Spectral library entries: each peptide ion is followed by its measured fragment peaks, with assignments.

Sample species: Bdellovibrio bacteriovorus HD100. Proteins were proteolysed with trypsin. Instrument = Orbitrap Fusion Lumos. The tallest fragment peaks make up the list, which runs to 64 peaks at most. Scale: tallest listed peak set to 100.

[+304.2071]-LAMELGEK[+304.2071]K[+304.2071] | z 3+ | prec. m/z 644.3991
226.811/16%
226.826/60%
230.170/23%
233.181/8%
281.680/7%
305.215/26% cleaved tag
323.225/12%
324.131/7%
332.725/12%
388.289/12%
390.304/13% a1
395.204/5%
397.173/13%
418.298/32% b1
451.319/77% y1
489.336/12% b2
506.830/6% y3(2+)
522.355/6%
535.346/6% y4(2+)
548.320/5%
549.322/8%
562.356/14%
579.382/15%
580.365/15%
591.890/6% y5(2+)
609.871/6%
614.124/7%
620.378/13% b3
699.110/7%
708.777/12%
721.930/7% y7(2+)
745.368/6%
749.420/16% b4
757.451/12% y8(2+)
766.451/6%
818.499/16%
885.017/15%
885.527/60%
886.024/100%
887.528/63%
888.533/67%
1069.690/8% y4
1111.464/6%
1126.547/9%
1127.536/7%
1127.668/11%
1128.578/7%
1130.684/12%
1132.687/13%
1133.565/7%
1147.184/7%
1155.928/6%
1240.517/17%
1353.763/6%
1356.755/6%
1413.799/5%
1472.881/6%
1608.900/20%
1610.902/34%
1616.924/24%
1618.916/12%
1619.913/14%
1620.930/24%
1622.943/11%
Estimated confidence: highly likely, 90%
Other candidates: [+304.2071]-LAMELGK[+304.2071]EK[+304.2071], less likely, 5%

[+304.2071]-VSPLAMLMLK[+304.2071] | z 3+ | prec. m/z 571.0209
120.080/9%
151.876/4%
217.136/5%
226.821/100%
226.835/6%
272.426/3%
285.681/4%
294.687/12%
305.214/6% cleaved tag
351.228/9%
386.747/12%
404.281/7% b1
418.297/4%
451.318/38% y1
491.315/9% b2
507.171/4%
534.967/4%
564.402/23% y2
598.388/5%
600.394/5%
639.348/5%
695.442/14% y3
701.450/16% b4
705.411/8%
745.338/5%
772.485/48% b5
792.819/4%
808.527/5% y4
875.539/4%
903.527/21% b6
967.535/3%
Estimated confidence: almost certain, 99%